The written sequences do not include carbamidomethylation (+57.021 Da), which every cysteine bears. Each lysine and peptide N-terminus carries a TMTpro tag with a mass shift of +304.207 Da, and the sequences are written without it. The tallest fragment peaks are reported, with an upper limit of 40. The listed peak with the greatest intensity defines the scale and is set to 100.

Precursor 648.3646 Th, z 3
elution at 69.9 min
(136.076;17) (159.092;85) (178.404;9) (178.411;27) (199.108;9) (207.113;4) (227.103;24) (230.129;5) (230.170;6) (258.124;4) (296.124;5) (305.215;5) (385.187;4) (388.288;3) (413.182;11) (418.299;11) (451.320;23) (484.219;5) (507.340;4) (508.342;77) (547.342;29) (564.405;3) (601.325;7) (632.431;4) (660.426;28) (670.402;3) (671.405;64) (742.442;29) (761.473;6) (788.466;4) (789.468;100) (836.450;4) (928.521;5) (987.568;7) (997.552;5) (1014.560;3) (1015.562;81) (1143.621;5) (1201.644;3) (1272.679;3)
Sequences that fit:
  LEIEPEWAYGK: confident
Modified residues: only the fixed ones
Share of listed intensity explained: 87%
Backbone bonds with an ion: 9 of 10
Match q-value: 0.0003
Protein: Peptidyl-prolyl cis-trans isomerase FKBP3 (FKBP3, Q00688)
Location: 190-200
What each peak is:
136.08 imm. Y
159.09 imm. W
199.11 int(EP-CO)
227.10 int(EP)
230.13 int(WA-CO)
258.12 int(WA)
305.22 intact tag
413.18 int(PEW)
418.30 b(1)
451.32 y(1)
484.22 int(PEWA)
508.34 y(2)
547.34 b(2)
632.43 a(3)
660.43 b(3)
671.41 y(3)
742.44 y(4)
761.47 a(4)
789.47 b(4)
928.52 y(5)
987.57 a(6)
997.55 b(6)-H2O
1015.56 b(6)
1201.64 b(7)
1272.68 b(8)

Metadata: Sample source (organism): Homo sapiens. Peptides were generated by digestion with trypsin. Instrument: Orbitrap Fusion Lumos, HCD.